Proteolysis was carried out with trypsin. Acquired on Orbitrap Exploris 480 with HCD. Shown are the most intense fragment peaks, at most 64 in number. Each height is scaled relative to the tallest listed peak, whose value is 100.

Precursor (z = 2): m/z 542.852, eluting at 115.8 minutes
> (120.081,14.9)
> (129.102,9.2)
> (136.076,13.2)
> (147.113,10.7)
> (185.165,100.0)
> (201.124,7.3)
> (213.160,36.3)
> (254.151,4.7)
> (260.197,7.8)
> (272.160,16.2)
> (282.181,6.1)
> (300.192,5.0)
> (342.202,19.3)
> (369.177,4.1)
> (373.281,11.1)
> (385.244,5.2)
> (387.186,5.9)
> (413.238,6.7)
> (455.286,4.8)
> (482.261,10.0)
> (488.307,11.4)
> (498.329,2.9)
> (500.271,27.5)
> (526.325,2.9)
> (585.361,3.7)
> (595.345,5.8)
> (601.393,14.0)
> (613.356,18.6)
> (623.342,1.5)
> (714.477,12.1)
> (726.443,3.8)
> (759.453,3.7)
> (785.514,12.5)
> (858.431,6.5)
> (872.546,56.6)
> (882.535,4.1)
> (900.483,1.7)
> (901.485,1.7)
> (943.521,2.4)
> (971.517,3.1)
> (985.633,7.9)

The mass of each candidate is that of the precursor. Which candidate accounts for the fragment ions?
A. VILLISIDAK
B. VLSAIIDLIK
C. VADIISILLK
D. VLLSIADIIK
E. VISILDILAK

Final answer: B, VLSAIIDLIK. A count of matched b and y ions gives 5 for A, 11 for B, 4 for C, 8 for D and 6 for E.

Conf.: confident
Assigned peaks: y1+ = 147.113; y2+ = 260.197; y3+ = 373.281; y4+ = 488.307; y5+ = 601.393; y6+ = 714.477; y7+ = 785.514; y8+ = 872.546; y9+ = 985.633; b2+ = 213.160; b3+ = 300.192; y1-H2O+ = 129.102; b3-H2O+ = 282.181; a2+ = 185.165; int LS = 201.124; int LSA-H2O = 254.151; int LSA = 272.160; int IID = 342.202; int LSAI = 385.244; int AIID = 413.238; int IIDL = 455.286